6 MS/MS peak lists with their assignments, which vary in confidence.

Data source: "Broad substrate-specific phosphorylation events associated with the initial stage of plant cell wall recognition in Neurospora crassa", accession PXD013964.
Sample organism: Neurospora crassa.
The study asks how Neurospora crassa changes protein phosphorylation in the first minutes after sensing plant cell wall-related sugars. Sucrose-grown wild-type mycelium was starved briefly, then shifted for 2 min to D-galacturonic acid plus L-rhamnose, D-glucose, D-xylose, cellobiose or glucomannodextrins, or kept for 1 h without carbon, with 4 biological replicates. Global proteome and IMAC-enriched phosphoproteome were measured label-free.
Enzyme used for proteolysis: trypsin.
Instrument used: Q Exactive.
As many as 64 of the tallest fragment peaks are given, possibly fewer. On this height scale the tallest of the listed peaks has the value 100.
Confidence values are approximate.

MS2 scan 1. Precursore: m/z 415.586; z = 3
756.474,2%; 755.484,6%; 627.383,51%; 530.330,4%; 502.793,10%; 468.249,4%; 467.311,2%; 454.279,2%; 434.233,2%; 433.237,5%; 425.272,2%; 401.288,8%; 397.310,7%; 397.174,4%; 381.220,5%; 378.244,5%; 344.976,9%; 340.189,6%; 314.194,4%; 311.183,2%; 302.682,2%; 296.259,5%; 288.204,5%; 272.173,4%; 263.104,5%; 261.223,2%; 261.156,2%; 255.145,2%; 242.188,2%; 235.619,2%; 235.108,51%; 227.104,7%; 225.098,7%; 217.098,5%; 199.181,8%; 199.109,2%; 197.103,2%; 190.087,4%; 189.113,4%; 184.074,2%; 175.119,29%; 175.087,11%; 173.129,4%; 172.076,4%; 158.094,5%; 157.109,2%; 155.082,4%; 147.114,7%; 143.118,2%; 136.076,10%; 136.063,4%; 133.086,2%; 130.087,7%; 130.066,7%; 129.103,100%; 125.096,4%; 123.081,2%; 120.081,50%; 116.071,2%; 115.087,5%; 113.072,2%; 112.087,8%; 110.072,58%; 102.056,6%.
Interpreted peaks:
175.119  y1 +R
288.204  y2 +L
401.288  y3 +L
530.330  y4 +E
627.383  y5 +P
314.194  y5²⁺
755.484  y6 +K
378.244  y6²⁺
263.104  b2 +DF
157.109  y1-H2O
158.094  y1-NH3
235.108  a2
340.189  int. PEL
102.056  imm. E
112.087  imm. R-NH3
120.081  imm. F
Ranking:
- DFLLKPELLR via the M+1 peak - very likely, 90%
- SFAKALEIIPR - long shot, 5%
Monoisotopic mass: 1242.7336 Da; Residues the ladder does not order: D1-F2

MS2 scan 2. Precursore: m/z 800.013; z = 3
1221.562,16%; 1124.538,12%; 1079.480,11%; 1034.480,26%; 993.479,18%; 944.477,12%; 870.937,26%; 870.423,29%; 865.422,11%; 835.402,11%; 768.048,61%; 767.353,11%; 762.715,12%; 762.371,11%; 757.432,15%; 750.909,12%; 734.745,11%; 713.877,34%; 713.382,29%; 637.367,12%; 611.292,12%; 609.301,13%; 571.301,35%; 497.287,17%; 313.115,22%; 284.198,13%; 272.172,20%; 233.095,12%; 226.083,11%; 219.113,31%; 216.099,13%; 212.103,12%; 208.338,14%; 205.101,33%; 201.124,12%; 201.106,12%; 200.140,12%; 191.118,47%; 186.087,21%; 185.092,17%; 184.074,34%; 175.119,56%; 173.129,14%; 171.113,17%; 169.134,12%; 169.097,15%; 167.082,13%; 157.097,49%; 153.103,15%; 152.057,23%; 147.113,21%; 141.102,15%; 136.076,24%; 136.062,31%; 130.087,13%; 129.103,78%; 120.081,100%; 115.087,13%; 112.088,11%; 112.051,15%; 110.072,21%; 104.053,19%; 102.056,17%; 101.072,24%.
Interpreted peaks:
175.119  y1 +R
609.301  y5
865.422  y7 +QQ
993.479  y8 +Q
1221.562  y10 +PM
611.292  y10²⁺
870.423  y15²⁺
233.095  b2 +TM
1034.480  y19-H3PO4²⁺
1079.480  b11-H3PO4
205.101  a2
767.353  p-H3PO4³⁺
101.072  imm. Q
102.056  imm. E
104.053  imm. M
110.072  imm. H
112.088  imm. R-NH3
136.076  imm. Y
Ranking:
- TMS[Phospho]GSDAGRPHPMQQQAEYAR - toss-up, 50%
- TMSGS[Phospho]DAGRPHPMQQQAEYAR - long shot, 35%

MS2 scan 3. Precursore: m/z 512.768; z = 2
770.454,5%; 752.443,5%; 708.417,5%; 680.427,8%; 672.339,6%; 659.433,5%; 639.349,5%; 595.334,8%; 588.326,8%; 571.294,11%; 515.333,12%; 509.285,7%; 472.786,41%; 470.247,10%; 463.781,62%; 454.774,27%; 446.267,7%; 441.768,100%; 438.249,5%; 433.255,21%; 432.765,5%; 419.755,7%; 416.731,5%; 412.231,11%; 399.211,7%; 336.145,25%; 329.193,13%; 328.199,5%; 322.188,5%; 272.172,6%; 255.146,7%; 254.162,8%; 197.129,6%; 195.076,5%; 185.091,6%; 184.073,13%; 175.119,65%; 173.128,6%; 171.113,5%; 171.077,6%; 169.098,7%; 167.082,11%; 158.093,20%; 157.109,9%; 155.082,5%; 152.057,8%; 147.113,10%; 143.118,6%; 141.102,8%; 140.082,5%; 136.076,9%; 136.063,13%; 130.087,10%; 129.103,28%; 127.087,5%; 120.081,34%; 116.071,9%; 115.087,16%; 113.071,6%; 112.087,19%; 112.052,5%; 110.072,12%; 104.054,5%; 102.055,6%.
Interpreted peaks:
175.119  y1 +R
515.333  y5
329.193  b3 +RAT
157.109  y1-H2O
158.093  y1-NH3
328.199  y3-NH3
770.454  y8-H3PO4
412.231  b4-H3PO4
639.349  b7-H3PO4
752.443  b8-H3PO4
463.781  p-H3PO4²⁺
112.087  imm. R-NH3
Ranking:
- RATT[Phospho]GLGLR - near certain, 98%
Monoisotopic mass: 1023.5226 Da; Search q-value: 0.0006; Residues the ladder does not order: R1-T3, G5-L8

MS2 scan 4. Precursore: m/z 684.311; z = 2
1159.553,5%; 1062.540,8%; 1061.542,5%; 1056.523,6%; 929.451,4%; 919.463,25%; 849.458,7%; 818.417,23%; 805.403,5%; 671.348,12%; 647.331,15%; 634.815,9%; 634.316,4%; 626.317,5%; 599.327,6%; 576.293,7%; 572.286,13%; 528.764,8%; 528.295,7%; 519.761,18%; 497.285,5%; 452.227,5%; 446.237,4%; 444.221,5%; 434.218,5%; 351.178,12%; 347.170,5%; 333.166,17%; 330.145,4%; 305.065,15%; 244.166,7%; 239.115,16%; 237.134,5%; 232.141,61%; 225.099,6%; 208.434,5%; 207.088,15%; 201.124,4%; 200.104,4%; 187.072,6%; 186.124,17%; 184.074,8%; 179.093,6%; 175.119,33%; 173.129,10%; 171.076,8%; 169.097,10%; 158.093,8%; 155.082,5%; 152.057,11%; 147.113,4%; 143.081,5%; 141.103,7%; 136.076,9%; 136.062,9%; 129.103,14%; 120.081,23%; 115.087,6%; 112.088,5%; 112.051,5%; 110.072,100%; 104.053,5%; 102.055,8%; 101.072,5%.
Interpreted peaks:
175.119  y1 +R
232.141  y2 +G
347.170  y3 +D
446.237  y4 +V
351.178  b3 +NVH
452.227  b4 +T
158.093  y1-NH3
330.145  y3-NH3
572.286  y6-H3PO4
671.348  y7-H3PO4
818.417  y8-H3PO4
919.463  y9-H3PO4
1056.523  y10-H3PO4
528.764  y10-H3PO4²⁺
333.166  b3-H2O
434.218  b4-H2O
186.124  a2
237.134  int. VH
239.115  int. HT
110.072  imm. H
112.088  imm. R-NH3
120.081  imm. F
Ranking:
- NVHTFVGS[Phospho]VDGR - near certain, 99%
Monoisotopic mass: 1366.6031 Da; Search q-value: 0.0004; Residues the ladder does not order: N1-H3, F5-S8

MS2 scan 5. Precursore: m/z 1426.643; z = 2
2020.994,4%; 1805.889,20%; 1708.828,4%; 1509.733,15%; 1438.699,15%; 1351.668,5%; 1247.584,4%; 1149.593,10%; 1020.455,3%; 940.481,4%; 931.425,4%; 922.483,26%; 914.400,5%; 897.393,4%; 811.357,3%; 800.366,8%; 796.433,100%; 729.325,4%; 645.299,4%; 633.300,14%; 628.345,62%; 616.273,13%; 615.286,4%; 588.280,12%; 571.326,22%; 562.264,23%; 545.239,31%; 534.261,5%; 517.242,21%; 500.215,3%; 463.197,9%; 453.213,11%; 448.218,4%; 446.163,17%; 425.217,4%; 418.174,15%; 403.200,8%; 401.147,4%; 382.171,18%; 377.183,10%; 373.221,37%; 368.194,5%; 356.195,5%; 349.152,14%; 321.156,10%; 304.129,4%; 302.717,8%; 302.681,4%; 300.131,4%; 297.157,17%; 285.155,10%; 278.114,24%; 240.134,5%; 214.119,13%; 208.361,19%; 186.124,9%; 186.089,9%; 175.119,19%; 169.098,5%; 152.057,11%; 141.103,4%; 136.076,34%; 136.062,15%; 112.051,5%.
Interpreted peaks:
175.119  y1 +R
373.221  y3 +PT
571.326  y5 +PT
628.345  y6 +G
796.433  y8 +PA
1020.455  y10 +GS[Phospho]
1247.584  y12 +NL
186.089  b3 +GGA
349.152  b4 +Y
463.197  b5 +N
562.264  b6 +V
633.300  b7 +A
356.195  y3-NH3
922.483  y10-H3PO4
1149.593  y12-H3PO4
1351.668  y14-H3PO4
1438.699  y15-H3PO4
1509.733  y16-H3PO4
1708.828  y18-H3PO4
1805.889  y19-H3PO4
2020.994  y21-H3PO4
446.163  b5-NH3
545.239  b6-NH3
615.286  b7-H2O
616.273  b7-NH3
931.425  b10-H2O
321.156  a4
141.103  int. PA-CO
169.098  int. PA
186.124  int. NV-CO
214.119  int. NV
278.114  int. YN
285.155  int. NVA
297.157  int. PAQ
368.194  int. PAQA
377.183  int. YNV
448.218  int. AYNV
136.076  imm. Y
Ranking:
- GGAYNVATTNPAQASSDNLGS[Phospho]PAGPTPTR - near certain, 99%
Monoisotopic mass: 2851.2774 Da; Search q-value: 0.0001; Residues the ladder does not order: G1-A3, T8-D17, N18-L19, G20-S21, P22-A23, P25-T26, P27-T28

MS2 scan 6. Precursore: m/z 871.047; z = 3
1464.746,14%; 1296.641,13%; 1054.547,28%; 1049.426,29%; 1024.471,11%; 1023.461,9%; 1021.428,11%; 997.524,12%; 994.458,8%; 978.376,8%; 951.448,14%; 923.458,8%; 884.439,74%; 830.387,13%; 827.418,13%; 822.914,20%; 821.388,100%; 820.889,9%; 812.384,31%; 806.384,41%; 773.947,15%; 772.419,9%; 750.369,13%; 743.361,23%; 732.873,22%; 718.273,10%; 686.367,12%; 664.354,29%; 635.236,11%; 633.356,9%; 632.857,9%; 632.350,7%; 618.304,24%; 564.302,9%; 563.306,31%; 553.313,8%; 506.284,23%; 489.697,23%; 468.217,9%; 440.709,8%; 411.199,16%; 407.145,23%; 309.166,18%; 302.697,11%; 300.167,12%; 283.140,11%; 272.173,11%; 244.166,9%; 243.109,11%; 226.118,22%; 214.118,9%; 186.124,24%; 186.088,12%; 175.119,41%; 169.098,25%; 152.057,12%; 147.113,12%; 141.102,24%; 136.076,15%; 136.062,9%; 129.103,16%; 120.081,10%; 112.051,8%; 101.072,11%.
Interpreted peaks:
175.119  y1 +R
506.284  y4 +PPH
563.306  y5 +G
664.354  y6 +T
827.418  y7 +Y
884.439  y8 +G
997.524  y9 +I
1054.547  y10 +G
1296.641  y13 +GGQ
1464.746  y15 +PA
732.873  y15²⁺
407.145  b3-H3PO4
635.236  b5-H3PO4
489.697  b9-H3PO4²⁺
1049.426  b10-H3PO4
186.088  int. AGG
226.118  int. GAP
243.109  int. GQG
283.140  int. PAGG
411.199  int. PAGGQ
101.072  imm. Q
136.076  imm. Y
Ranking:
- S[Phospho]RT[Phospho]PMTGQGAPAGGQGIGYTGPPHR - very likely, 95%
Monoisotopic mass: 2610.1200 Da; Residues the ladder does not order: S1-A10, P11-A12, G13-Q15, P22-H24